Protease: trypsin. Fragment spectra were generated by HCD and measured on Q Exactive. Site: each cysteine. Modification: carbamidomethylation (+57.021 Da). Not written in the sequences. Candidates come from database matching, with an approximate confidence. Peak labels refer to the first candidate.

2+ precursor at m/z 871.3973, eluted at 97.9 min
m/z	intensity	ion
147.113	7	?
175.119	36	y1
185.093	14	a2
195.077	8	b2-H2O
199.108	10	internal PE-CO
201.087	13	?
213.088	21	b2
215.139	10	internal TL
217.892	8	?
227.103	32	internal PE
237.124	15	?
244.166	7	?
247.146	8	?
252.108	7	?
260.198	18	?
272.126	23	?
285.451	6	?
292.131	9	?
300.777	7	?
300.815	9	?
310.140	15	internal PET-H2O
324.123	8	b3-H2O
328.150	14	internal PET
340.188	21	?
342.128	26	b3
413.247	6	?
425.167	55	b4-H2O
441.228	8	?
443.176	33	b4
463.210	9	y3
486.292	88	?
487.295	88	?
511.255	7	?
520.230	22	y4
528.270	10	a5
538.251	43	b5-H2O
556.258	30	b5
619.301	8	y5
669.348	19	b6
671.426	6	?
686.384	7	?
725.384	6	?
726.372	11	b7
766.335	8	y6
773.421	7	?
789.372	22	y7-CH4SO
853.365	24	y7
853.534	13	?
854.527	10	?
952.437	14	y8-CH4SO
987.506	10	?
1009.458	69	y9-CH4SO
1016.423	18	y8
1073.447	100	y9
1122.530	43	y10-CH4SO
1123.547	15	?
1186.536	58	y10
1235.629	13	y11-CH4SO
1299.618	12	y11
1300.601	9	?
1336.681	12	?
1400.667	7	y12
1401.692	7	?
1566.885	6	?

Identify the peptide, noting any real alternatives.
  DPETLLGYSM(ox)VGCQR | 0.99

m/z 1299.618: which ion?
Ion: y11. m/z: 1299.618. Corresponds to the last 11 residues (LLGYSMVGCQR), charge 1+.

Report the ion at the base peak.
m/z 1073.447 represents y9, namely the last 9 residues (GYSMVGCQR), charge 1+.